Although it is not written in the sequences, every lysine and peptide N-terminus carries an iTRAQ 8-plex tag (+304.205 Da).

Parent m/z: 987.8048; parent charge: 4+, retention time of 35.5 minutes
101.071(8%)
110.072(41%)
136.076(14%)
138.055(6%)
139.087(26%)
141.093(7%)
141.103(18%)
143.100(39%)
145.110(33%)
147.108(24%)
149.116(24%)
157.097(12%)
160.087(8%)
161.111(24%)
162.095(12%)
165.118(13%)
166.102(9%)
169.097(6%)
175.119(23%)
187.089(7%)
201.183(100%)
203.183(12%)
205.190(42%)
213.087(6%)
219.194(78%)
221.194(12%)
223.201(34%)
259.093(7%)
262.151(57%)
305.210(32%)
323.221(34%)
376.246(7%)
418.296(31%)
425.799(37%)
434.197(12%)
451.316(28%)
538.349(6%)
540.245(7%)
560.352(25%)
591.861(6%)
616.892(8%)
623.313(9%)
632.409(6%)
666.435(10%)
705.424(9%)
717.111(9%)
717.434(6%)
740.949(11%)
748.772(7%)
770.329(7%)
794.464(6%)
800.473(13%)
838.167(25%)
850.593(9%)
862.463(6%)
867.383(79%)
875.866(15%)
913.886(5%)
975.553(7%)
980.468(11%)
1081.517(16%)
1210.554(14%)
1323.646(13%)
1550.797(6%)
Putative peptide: LKPGDLVGVNKDSYLILETLPTEYDSR
Confidence in the match: 0.99
Modifications: only the fixed ones | Elemental formula: C157[13C]21H291N42[15N]3O54 | Calculated mass: 3947.2024 Da | Precursor mass error: -3.1 ppm | Matched intensity: 38% | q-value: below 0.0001 | Protein's organism: Acanthochromis polyacanthus | Neutral mass: 3947.190 Da | Order not shown by the fragments: P3-D5, G8-D12, S13-Y14, T22-E23, Y24-D25
Marked peaks:
101.071(8%) [?]
110.072(41%) [?]
136.076(14%) [imm(Y)]
138.055(6%) [?]
139.087(26%) [?]
141.093(7%) [?]
141.103(18%) [?]
143.100(39%) [?]
145.110(33%) [?]
147.108(24%) [?]
149.116(24%) [?]
157.097(12%) [?]
160.087(8%) [?]
161.111(24%) [?]
162.095(12%) [?]
165.118(13%) [?]
166.102(9%) [?]
169.097(6%) [?]
175.119(23%) [y1+]
187.089(7%) [?]
201.183(100%) [?]
203.183(12%) [?]
205.190(42%) [?]
213.087(6%) [?]
219.194(78%) [?]
221.194(12%) [?]
223.201(34%) [?]
259.093(7%) [?]
262.151(57%) [y2+]
305.210(32%) [whole tag]
323.221(34%) [?]
376.246(7%) [?]
418.296(31%) [b1+]
425.799(37%) [b2++]
434.197(12%) [y7++]
451.316(28%) [?]
538.349(6%) [?]
540.245(7%) [y4+]
560.352(25%) [b5++]
591.861(6%) [?]
616.892(8%) [b6++]
623.313(9%) [?]
632.409(6%) [?]
666.435(10%) [b7++]
705.424(9%) [?]
717.111(9%) [b12+++]
717.434(6%) [?]
740.949(11%) [?]
748.772(7%) [?]
770.329(7%) [y6+]
794.464(6%) [?]
800.473(13%) [b14+++]
838.167(25%) [b15+++]
850.593(9%) [b2+]
862.463(6%) [?]
867.383(79%) [y7+]
875.866(15%) [b16+++]
913.886(5%) [?]
975.553(7%) [?]
980.468(11%) [y8+]
1081.517(16%) [y9+]
1210.554(14%) [y10+]
1323.646(13%) [y11+]
1550.797(6%) [?]

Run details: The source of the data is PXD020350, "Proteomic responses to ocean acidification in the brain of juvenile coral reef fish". Species sampled: Acanthochromis polyacanthus. Proteins were subjected to digestion with trypsin. Spectra were acquired on Q Exactive HF.